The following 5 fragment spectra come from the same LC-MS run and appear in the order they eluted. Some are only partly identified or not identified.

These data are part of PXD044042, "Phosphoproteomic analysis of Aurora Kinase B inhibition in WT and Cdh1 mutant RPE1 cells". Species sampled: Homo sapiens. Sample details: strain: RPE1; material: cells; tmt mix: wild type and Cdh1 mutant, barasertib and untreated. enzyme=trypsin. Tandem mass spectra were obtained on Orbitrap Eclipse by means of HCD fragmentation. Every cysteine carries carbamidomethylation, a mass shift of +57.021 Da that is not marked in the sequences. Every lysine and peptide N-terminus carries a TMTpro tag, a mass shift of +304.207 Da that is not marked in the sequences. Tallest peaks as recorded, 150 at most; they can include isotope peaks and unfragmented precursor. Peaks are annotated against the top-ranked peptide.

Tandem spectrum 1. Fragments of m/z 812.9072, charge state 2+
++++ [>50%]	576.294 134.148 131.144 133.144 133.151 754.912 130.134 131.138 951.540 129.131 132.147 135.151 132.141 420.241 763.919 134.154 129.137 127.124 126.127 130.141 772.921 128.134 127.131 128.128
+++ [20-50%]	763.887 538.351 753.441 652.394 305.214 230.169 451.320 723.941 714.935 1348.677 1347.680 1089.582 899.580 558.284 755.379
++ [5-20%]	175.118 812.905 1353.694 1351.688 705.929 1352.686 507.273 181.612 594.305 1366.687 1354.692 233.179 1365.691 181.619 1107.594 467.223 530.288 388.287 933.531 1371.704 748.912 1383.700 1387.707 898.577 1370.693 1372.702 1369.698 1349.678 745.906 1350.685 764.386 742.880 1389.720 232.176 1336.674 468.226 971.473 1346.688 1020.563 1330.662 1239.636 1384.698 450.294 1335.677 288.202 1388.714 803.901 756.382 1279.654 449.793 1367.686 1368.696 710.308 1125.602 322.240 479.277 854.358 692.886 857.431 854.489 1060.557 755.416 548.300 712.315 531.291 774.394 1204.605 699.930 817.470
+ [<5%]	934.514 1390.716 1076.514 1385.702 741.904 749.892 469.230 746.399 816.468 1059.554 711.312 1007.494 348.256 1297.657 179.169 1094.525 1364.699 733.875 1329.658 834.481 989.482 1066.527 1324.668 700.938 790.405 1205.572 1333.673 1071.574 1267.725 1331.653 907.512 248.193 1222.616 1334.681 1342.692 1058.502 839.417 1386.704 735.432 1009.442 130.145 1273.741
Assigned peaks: y1 at 451.320; y2 at 538.351; y3 at 652.394; y4 at 753.441; y5 at 854.489; y6 at 951.540; y8 at 1205.572; b1 at 420.241; b2 at 507.273; y4-H2O at 735.432; y6-H2O at 933.531; y6-NH3 at 934.514; y7-H3PO4 at 1020.563; y8-H3PO4 at 1107.594; b3-H3PO4 at 576.294; b5-H3PO4 at 774.394; b5-H2O at 854.358; b7-H3PO4 at 989.482; b8-H3PO4 at 1076.514; a2 at 479.277; p-H3PO4²⁺ at 763.919; p-H2O²⁺ at 803.901; p²⁺ at 812.905; whole tag at 305.214; tag reporter at 126.127; tag reporter at 127.124; tag reporter at 127.131; tag reporter at 128.128; tag reporter at 128.134; tag reporter at 129.131; tag reporter at 129.137; tag reporter at 130.134; tag reporter at 130.141; tag reporter at 130.145; tag reporter at 131.138; tag reporter at 131.144; tag reporter at 132.141; tag reporter at 132.147; tag reporter at 133.144; tag reporter at 133.151; tag reporter at 134.148; tag reporter at 134.154; tag reporter at 135.151
Suggested sequence: DSS[+79.9663]PTTNSK
Confidence: 0.99

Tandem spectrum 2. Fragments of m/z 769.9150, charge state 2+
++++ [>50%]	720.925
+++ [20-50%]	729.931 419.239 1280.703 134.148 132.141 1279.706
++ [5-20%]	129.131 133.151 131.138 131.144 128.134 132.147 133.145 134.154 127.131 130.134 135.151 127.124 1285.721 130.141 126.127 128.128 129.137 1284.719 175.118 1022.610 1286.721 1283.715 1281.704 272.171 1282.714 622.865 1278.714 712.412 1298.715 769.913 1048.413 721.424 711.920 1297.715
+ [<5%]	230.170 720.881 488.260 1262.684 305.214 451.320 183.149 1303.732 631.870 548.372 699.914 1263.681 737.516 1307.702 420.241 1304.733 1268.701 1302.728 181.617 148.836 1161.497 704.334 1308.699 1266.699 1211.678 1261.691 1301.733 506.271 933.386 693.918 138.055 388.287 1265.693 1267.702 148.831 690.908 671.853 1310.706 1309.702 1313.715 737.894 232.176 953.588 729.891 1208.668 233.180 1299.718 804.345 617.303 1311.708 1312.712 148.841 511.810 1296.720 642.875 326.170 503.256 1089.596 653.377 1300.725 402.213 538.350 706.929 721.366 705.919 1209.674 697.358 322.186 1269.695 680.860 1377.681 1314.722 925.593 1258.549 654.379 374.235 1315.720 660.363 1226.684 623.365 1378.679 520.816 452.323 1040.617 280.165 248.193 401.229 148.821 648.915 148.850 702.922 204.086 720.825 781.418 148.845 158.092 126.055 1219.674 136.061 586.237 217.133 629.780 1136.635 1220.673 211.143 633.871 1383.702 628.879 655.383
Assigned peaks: y1 at 175.118; y2 at 322.186; y3 at 419.239; y4 at 586.237; b1 at 737.516; b3 at 953.588; y1-NH3 at 158.092; y3-H2O at 401.229; y3-NH3 at 402.213; y4-H3PO4 at 488.260; y5-H3PO4 at 617.303; y6-H3PO4 at 704.334; b4-H3PO4 at 1022.610; b4-H3PO4²⁺ at 511.810; b6-H3PO4²⁺ at 633.871; a3 at 925.593; p-H3PO4²⁺ at 720.925; p²⁺ at 769.913; whole tag at 305.214; tag reporter at 126.127; tag reporter at 127.124; tag reporter at 127.131; tag reporter at 128.128; tag reporter at 128.134; tag reporter at 129.131; tag reporter at 129.137; tag reporter at 130.134; tag reporter at 130.141; tag reporter at 131.138; tag reporter at 131.144; tag reporter at 132.141; tag reporter at 132.147; tag reporter at 133.145; tag reporter at 133.151; tag reporter at 134.148; tag reporter at 134.154; tag reporter at 135.151; y3 iso1 at 420.241; p-H3PO4²⁺ iso1 at 721.424
Suggested sequence: KSES[+79.9663]PFR
Confidence: 0.99

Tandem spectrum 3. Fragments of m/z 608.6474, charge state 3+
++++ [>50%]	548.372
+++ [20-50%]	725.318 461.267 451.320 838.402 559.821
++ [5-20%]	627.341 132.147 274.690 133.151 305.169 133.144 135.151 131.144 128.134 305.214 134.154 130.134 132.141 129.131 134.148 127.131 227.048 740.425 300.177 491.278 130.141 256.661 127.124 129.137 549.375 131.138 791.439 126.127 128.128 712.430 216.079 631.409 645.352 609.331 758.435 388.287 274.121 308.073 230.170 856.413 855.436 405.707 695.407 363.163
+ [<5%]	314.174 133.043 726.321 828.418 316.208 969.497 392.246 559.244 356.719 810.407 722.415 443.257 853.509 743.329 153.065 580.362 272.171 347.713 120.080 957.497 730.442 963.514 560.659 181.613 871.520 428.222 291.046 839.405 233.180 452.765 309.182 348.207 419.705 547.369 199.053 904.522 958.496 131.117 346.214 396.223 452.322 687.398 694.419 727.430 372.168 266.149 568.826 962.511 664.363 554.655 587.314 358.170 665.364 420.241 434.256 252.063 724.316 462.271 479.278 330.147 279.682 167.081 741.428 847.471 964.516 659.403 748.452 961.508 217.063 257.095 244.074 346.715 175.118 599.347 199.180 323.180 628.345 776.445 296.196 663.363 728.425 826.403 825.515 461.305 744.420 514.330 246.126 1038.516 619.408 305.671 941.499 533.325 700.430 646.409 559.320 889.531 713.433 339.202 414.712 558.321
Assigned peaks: y1 at 451.320; y2 at 548.372; y2²⁺ at 274.690; y3 at 695.407; y3²⁺ at 348.207; y4 at 855.436; y4²⁺ at 428.222; b1 at 392.246; b2 at 559.244; b4 at 743.329; b5 at 856.413; b6 at 969.497; y3-CH4SO at 631.409; y3-CH4SO²⁺ at 316.208; y4-CH4SO at 791.439; y4-CH4SO²⁺ at 396.223; y4-NH3²⁺ at 419.705; y5-CH4SO at 904.522; b2-H3PO4 at 461.267; b3-H3PO4 at 558.321; b4-H3PO4 at 645.352; b4-H2O at 725.318; b5-H3PO4 at 758.435; b5-H2O at 838.402; b6-H3PO4 at 871.520; a5 at 828.418; a6 at 941.499; p-CH4SO³⁺ at 587.314; int IC-CO at 246.126; int IC at 274.121; int CM[+15.9949] at 308.073; immonium C(cam) at 133.043; whole tag at 305.214; tag reporter at 126.127; tag reporter at 127.124; tag reporter at 127.131; tag reporter at 128.128; tag reporter at 128.134; tag reporter at 129.131; tag reporter at 129.137; tag reporter at 130.134; tag reporter at 130.141; tag reporter at 131.138; tag reporter at 131.144; tag reporter at 132.141; tag reporter at 132.147; tag reporter at 133.144; tag reporter at 133.151; tag reporter at 134.148; tag reporter at 134.154; tag reporter at 135.151; y1 iso1 at 452.322; b2-H3PO4 iso1 at 462.271; y2 iso1 at 549.375; b4-H2O iso1 at 726.321; b5-H2O iso1 at 839.405
Suggested sequence: SS[+79.9663]PSIICM[+15.9949]PK
Confidence: 0.99

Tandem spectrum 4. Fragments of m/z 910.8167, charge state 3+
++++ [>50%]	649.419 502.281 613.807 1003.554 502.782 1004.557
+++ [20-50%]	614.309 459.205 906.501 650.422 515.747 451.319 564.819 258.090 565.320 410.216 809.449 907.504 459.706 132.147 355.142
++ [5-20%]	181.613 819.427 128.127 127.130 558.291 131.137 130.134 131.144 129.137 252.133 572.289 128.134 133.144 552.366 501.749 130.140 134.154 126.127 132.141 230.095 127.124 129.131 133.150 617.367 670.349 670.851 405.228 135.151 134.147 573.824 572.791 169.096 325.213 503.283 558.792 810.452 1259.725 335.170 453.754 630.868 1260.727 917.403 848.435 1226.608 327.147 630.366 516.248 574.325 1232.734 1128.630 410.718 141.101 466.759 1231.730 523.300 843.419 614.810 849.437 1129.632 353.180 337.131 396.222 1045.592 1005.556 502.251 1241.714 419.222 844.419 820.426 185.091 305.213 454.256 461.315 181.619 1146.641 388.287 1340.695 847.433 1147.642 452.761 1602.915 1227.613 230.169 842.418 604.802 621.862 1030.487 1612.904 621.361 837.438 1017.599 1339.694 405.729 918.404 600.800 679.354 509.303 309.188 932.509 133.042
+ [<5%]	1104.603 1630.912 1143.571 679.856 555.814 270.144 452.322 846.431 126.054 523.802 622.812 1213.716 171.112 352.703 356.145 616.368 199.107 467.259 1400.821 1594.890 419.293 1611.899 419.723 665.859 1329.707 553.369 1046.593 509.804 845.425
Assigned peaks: y1 at 451.319; y2 at 552.366; y3 at 649.419; y3²⁺ at 325.213; y4 at 809.449; y4²⁺ at 405.228; y5 at 906.501; y5²⁺ at 453.754; y6 at 1003.554; y6²⁺ at 502.281; y7 at 1104.603; b1 at 461.315; b5 at 917.403; b5²⁺ at 459.205; b6 at 1030.487; b6²⁺ at 515.747; b7 at 1143.571; b7²⁺ at 572.289; b8²⁺ at 622.812; b9²⁺ at 679.354; y4-H2O²⁺ at 396.222; b3-H3PO4 at 617.367; b3-H3PO4²⁺ at 309.188; b4-H3PO4²⁺ at 352.703; b5-H3PO4 at 819.427; b5-H3PO4²⁺ at 410.216; b6-H3PO4 at 932.509; b6-H3PO4²⁺ at 466.759; b7-H3PO4 at 1045.592; b7-H3PO4²⁺ at 523.300; b8-H3PO4 at 1146.641; b8-H2O at 1226.608; b8-H3PO4²⁺ at 573.824; b8-H2O²⁺ at 613.807; b9-H3PO4 at 1259.725; b9-H2O at 1339.694; b9-H3PO4²⁺ at 630.366; b9-H2O²⁺ at 670.349; int PA-CO at 141.101; int PA at 169.096; int TP-CO at 171.112; int TP at 199.107; int PC-CO at 230.095; int PAT-H2O at 252.133; int PC at 258.090; int PAT at 270.144; int PPC at 355.142; immonium C(cam) at 133.042; whole tag at 305.213; tag reporter at 126.127; tag reporter at 127.124; tag reporter at 127.130; tag reporter at 128.127; tag reporter at 128.134; tag reporter at 129.131; tag reporter at 129.137; tag reporter at 130.134; tag reporter at 130.140; tag reporter at 131.137; tag reporter at 131.144; tag reporter at 132.141; tag reporter at 132.147; tag reporter at 133.144; tag reporter at 133.150; tag reporter at 134.147; tag reporter at 134.154; tag reporter at 135.151; int PPC iso1 at 356.145; y4²⁺ iso1 at 405.729; b5-H3PO4²⁺ iso1 at 410.718; y1 iso1 at 452.322; y5²⁺ iso1 at 454.256; b5²⁺ iso1 at 459.706; b6-H3PO4²⁺ iso1 at 467.259; y6²⁺ iso1 at 502.782; y6²⁺ iso2 at 503.283; b6²⁺ iso1 at 516.248; b7-H3PO4²⁺ iso1 at 523.802; y2 iso1 at 553.369; b7²⁺ iso1 at 572.791; b8-H3PO4²⁺ iso1 at 574.325; b8-H2O²⁺ iso1 at 614.309; b8-H2O²⁺ iso2 at 614.810; b9-H3PO4²⁺ iso1 at 630.868; y3 iso1 at 650.422; b9-H2O²⁺ iso1 at 670.851; b9²⁺ iso1 at 679.856; y4 iso1 at 810.452; b5-H3PO4 iso1 at 820.426; y5 iso1 at 907.504; b5 iso1 at 918.404; y6 iso1 at 1004.557; y6 iso2 at 1005.556; b7-H3PO4 iso1 at 1046.593; b8-H3PO4 iso1 at 1147.642; b8-H2O iso1 at 1227.613; b9-H3PO4 iso1 at 1260.727; b9-H2O iso1 at 1340.695
Suggested sequence: RSS[+79.9663]SDLITLPATTPPCPTK
Confidence: 0.60
Runners-up: RS[+79.9663]SSDLITLPATTPPCPTK [0.35]

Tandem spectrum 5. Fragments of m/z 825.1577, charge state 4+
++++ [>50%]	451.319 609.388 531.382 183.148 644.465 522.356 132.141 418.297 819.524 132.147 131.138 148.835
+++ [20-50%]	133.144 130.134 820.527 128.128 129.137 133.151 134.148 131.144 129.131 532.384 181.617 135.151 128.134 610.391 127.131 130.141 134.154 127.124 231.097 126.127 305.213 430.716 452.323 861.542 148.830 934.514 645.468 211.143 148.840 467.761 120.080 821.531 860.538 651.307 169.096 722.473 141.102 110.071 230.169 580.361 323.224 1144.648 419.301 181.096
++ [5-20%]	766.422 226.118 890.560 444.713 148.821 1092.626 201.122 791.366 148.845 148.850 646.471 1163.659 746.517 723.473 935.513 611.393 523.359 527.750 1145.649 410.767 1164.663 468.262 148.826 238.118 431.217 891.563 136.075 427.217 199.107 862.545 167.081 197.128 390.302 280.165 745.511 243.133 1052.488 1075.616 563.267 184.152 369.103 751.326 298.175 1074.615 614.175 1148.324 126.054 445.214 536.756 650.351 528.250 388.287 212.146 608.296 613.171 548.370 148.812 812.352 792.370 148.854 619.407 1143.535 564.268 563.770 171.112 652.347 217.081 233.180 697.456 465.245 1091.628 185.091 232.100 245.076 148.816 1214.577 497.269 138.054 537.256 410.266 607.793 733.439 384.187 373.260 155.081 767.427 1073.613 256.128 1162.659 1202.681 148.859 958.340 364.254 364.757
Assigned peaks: y1 at 451.319; y2 at 522.356; y3 at 609.388; y4 at 722.473; y5 at 819.524; y5²⁺ at 410.266; y6 at 890.560; b1 at 418.297; b2 at 531.382; b3 at 644.465; b4 at 745.511; b5 at 860.538; b8 at 1091.628; b9 at 1162.659; b8-H2O at 1073.613; b9-H2O at 1144.648; a1 at 390.302; int SAP-H2O at 238.118; int SAP at 256.128; int PLS-H2O at 280.165; int PLS at 298.175; immonium F at 120.080; whole tag at 305.213; tag reporter at 126.127; tag reporter at 127.124; tag reporter at 127.131; tag reporter at 128.128; tag reporter at 128.134; tag reporter at 129.131; tag reporter at 129.137; tag reporter at 130.134; tag reporter at 130.141; tag reporter at 131.138; tag reporter at 131.144; tag reporter at 132.141; tag reporter at 132.147; tag reporter at 133.144; tag reporter at 133.151; tag reporter at 134.148; tag reporter at 134.154; tag reporter at 135.151; b1 iso1 at 419.301; y1 iso1 at 452.323; y2 iso1 at 523.359; b2 iso1 at 532.384; y3 iso1 at 610.391; y3 iso2 at 611.393; b3 iso1 at 645.468; b3 iso2 at 646.471; y4 iso1 at 723.473; y5 iso1 at 820.527; y5 iso2 at 821.531; y6 iso1 at 891.563; b8-H2O iso1 at 1074.615; b8-H2O iso2 at 1075.616; b9-H2O iso1 at 1145.649
Suggested sequence: LILTDSGSAPTFCS[+79.9663]DDEDVAPLSAK
Confidence: 0.50
Runners-up: LILTDSGSAPT[+79.9663]FCSDDEDVAPLSAK [0.40]